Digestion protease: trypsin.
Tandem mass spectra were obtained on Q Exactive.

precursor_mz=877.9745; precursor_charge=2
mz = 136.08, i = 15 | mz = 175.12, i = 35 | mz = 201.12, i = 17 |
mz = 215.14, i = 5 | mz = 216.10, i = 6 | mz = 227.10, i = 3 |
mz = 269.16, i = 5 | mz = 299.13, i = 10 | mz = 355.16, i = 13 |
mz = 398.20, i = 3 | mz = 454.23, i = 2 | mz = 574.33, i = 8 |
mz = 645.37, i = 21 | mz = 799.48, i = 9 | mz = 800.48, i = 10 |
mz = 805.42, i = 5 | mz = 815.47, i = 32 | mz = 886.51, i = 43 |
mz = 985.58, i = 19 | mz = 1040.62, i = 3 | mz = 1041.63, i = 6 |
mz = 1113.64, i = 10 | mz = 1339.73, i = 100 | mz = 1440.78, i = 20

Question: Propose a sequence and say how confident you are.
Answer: GGTVTPEQVAGIAGASIAR (confidence 99%)

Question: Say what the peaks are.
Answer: 175.12: y1; 574.33: y6; 645.37: y7; 815.47: y9; 886.51: y10; 985.58: y11; 1113.64: y12; 1339.73: y14; 1440.78: y15; 216.10: b3; 398.20: b5-H2O; 201.12: internal-TV; 227.10: internal-PE; 355.16: internal-PEQ; 454.23: internal-PEQV

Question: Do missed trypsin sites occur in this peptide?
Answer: Count: 0.